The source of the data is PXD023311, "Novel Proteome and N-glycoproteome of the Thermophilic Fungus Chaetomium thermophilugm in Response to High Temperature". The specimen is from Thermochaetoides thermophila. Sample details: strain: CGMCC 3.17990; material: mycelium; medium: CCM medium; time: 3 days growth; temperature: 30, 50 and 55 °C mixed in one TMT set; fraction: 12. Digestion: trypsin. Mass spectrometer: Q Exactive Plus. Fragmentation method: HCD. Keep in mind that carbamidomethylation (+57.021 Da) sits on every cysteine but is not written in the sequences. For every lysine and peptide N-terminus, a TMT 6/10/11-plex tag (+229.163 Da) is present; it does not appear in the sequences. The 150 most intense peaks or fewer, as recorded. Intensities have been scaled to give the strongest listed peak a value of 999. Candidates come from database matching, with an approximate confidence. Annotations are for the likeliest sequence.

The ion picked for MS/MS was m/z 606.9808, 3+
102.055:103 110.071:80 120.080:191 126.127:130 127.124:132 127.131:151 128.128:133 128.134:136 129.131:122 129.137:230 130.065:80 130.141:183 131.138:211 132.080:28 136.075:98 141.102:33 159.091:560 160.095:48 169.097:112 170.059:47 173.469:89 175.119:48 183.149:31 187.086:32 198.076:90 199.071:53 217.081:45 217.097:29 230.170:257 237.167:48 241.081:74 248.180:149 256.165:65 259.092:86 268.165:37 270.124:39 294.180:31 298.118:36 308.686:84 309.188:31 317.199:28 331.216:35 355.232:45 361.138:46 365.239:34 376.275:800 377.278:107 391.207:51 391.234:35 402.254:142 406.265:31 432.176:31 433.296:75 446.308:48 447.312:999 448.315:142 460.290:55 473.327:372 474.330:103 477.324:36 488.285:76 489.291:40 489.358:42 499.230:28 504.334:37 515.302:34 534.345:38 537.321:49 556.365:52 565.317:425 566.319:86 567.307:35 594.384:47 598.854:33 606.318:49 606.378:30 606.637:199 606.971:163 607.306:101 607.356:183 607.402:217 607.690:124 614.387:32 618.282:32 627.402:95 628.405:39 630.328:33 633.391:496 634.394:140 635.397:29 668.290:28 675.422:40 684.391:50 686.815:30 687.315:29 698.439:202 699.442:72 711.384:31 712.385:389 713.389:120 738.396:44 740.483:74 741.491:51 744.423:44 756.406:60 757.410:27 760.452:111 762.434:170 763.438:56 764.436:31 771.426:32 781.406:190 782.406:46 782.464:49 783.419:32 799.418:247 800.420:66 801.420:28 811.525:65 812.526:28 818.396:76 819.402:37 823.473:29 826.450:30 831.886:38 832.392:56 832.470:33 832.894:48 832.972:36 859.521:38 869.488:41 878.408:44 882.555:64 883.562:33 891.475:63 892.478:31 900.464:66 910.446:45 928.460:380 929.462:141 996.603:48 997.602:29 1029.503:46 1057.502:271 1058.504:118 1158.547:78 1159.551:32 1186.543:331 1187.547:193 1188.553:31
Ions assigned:
102.06 imm E
120.08 imm F
126.13 reporter ion
127.12 reporter ion
127.13 reporter ion
128.13 reporter ion
128.13 reporter ion
129.13 reporter ion
129.14 reporter ion
130.14 reporter ion
131.14 reporter ion
136.08 imm Y
159.09 imm W
160.10 imm W iso1
199.07 SE-H2O internal
217.08 SE internal
230.17 intact tag
241.08 EE-H2O internal
259.09 EE internal
308.69 y3-NH3(2+)
309.19 y3-NH3(2+) iso1
317.20 y3(2+)
331.22 b1
376.28 y1
377.28 y1 iso1
402.25 b2
447.31 y2
448.32 y2 iso1
537.32 a3
565.32 b3
566.32 b3 iso1
633.39 y3
634.39 y3 iso1
635.40 y3 iso2
684.39 a4
712.39 b4
713.39 b4 iso1
744.42 y4-H2O
762.43 y4
763.44 y4 iso1
764.44 y4 iso2
771.43 a5
781.41 b5-H2O
782.41 b5-H2O iso1
799.42 b5
800.42 b5 iso1
801.42 b5 iso2
891.48 y5
892.48 y5 iso1
900.46 a6
910.45 b6-H2O
928.46 b6
929.46 b6 iso1
1029.50 a7
1057.50 b7
1058.50 b7 iso1
1158.55 a8
1159.55 a8 iso1
1186.54 b8
1187.55 b8 iso1
1188.55 b8 iso2
Best hit: TAYFSEEEWAK [very high]
Modifications: only the fixed ones
Elemental formula: C79[13C]8H125N15[15N]2O25
Monoisotopic mass: 1817.9242 Da
Error: -2.0 ppm
Bonds covered: 10 of 10
Species: Chaetomium thermophilum